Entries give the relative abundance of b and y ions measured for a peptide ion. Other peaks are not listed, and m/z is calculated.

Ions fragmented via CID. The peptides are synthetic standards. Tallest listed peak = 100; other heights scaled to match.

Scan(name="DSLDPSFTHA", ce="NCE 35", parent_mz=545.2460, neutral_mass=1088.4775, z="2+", peakList={203.066: (6, "b2"), 227.114: (1, "y2"), 316.150: (5, "b3"), 328.162: (2, "y3"), 330.161: (9, "y6(2+)"), 387.674: (2, "y7(2+)"), 431.177: (45, "b4"), 444.217: (6, "y8(2+)"), 475.230: (2, "y4"), 487.733: (3, "y9(2+)"), 500.722: (10, "b9(2+)"), 528.230: (2, "b5"), 562.262: (2, "y5"), 615.262: (1, "b6"), 659.315: (100, "y6"), 762.330: (2, "b7"), 774.342: (39, "y7"), 863.378: (2, "b8"), 887.426: (12, "y8"), 974.458: (1, "y9"), 1000.437: (1, "b9")})

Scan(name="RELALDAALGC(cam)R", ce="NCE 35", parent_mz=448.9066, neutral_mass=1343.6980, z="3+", peakList={168.078: (1, "y2(2+)"), 175.119: (1, "y1"), 196.589: (1, "y3(2+)"), 200.121: (1, "b3(2+)"), 253.131: (7, "y4(2+)"), 286.151: (1, "b2"), 288.650: (4, "y5(2+)"), 292.182: (1, "b5(2+)"), 324.168: (2, "y6(2+)"), 335.150: (4, "y2"), 349.695: (1, "b6(2+)"), 381.682: (2, "y7(2+)"), 385.214: (14, "b7(2+)"), 392.171: (100, "y3"), 399.235: (1, "b3"), 420.732: (40, "b8(2+)"), 438.224: (1, "y8(2+)"), 470.272: (1, "b4"), 473.742: (1, "y9(2+)"), 477.274: (79, "b9(2+)"), 505.255: (29, "y4"), 530.284: (1, "y10(2+)"), 576.292: (7, "y5"), 583.356: (2, "b5"), 585.800: (1, "b11(2+)"), 647.329: (1, "y6"), 698.383: (3, "b6"), 762.356: (1, "y7"), 769.420: (5, "b7"), 840.457: (26, "b8"), 875.440: (1, "y8"), 953.541: (1, "b9")})

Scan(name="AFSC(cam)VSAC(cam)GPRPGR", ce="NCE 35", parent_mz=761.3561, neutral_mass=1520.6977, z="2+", peakList={219.113: (3, "b2"), 232.140: (2, "y2"), 306.145: (6, "b3"), 329.193: (59, "y3"), 400.203: (7, "y7(2+)"), 435.722: (7, "y8(2+)"), 466.175: (6, "b4"), 479.238: (12, "y9(2+)"), 485.294: (2, "y4"), 528.772: (10, "y10(2+)"), 565.244: (18, "b5"), 582.347: (10, "y5"), 597.263: (4, "b11(2+)"), 608.787: (10, "y11(2+)"), 639.369: (18, "y6"), 652.276: (24, "b6"), 652.303: (24, "y12(2+)"), 674.300: (5, "b13(2+)"), 723.313: (6, "b7"), 725.838: (9, "y13(2+)"), 799.399: (7, "y7"), 870.436: (7, "y8"), 883.344: (3, "b8"), 940.365: (100, "b9"), 957.468: (15, "y9"), 1037.418: (1, "b10"), 1056.537: (3, "y10"), 1193.519: (65, "b11"), 1216.567: (2, "y11"), 1290.572: (1, "b12"), 1303.599: (2, "y12"), 1347.593: (15, "b13")})